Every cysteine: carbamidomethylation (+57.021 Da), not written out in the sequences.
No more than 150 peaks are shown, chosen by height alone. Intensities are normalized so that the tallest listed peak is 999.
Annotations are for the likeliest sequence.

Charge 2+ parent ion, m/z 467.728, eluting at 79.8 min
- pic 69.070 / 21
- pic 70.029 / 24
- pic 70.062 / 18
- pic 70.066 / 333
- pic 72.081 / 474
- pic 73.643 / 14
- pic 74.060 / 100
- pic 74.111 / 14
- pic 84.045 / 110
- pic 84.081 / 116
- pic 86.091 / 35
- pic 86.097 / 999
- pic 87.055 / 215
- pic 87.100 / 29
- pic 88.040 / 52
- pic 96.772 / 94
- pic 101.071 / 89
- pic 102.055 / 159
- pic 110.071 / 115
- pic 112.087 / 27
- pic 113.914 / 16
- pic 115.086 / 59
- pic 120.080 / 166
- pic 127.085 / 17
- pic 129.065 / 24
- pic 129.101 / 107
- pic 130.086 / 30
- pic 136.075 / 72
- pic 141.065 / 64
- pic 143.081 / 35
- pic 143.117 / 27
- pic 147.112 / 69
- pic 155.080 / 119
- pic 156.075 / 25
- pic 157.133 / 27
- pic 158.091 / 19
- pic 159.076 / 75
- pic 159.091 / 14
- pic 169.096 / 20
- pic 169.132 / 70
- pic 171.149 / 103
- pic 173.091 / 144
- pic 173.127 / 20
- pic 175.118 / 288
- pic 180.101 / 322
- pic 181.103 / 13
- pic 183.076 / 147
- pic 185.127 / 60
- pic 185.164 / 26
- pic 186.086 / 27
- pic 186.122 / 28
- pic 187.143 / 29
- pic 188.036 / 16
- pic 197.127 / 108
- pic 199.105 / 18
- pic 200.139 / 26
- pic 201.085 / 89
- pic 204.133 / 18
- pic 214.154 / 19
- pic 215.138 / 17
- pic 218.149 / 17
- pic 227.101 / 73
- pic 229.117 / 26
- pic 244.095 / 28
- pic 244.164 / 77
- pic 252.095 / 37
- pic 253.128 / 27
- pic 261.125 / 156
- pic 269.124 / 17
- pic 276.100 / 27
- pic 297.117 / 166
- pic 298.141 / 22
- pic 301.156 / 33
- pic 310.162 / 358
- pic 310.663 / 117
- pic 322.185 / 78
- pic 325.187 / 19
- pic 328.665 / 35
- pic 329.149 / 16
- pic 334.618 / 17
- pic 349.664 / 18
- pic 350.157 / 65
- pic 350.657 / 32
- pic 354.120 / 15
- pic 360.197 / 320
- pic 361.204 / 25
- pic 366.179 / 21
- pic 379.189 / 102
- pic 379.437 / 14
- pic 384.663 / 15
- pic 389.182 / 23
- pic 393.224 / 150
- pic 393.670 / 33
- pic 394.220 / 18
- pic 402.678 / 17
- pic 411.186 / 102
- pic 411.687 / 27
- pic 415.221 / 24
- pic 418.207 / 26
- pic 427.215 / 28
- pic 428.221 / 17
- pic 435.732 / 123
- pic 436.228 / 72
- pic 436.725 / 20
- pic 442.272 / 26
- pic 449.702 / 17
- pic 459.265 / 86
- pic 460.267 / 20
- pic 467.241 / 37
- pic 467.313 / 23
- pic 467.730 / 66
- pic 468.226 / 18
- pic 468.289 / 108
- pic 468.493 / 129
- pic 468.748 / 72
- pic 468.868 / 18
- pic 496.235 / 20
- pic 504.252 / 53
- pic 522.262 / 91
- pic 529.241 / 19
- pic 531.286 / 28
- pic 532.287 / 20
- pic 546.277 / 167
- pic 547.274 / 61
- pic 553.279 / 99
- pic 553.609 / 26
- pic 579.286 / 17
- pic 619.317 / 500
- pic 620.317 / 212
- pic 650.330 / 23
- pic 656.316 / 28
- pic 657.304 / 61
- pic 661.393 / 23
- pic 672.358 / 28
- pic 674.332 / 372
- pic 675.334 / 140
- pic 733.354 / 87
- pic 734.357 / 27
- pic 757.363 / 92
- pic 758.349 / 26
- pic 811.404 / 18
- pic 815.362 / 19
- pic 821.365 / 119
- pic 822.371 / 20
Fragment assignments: y1 +R 175.118, y3 +GQ 360.197, y4 +W 546.277, y5 +Q 674.332, y6 +M(ox) 821.365, y6^2 411.186, b2 +IM(ox) 261.125, b3 +Q 389.182, y1-NH3 158.091, y5-NH3 657.304, y6-CH4SO^2 379.189, y6-NH3^2 402.678, b2-CH4SO 197.127, b3-CH4SO 325.187, prec-CH4SO^2 435.732, prec^2 467.730, Imm-Q-NH3 84.045, Imm-L/I 86.097, Imm-Q 101.071, Imm-R-NH3 112.087, Imm-W 159.091, Imm-L/I 13C 87.100, y6^2 13C 411.687, y5 13C 675.334, y6 13C 822.371
Proposed sequence: IM(ox)QWGQR
Certainty: 90%
Modifications: oxidation on M2; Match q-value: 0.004; Residues the ladder does not order: G5-Q6

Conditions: Digestion of the proteins employed trypsin. Peptides were fragmented with HCD and the spectra were recorded on Q Exactive.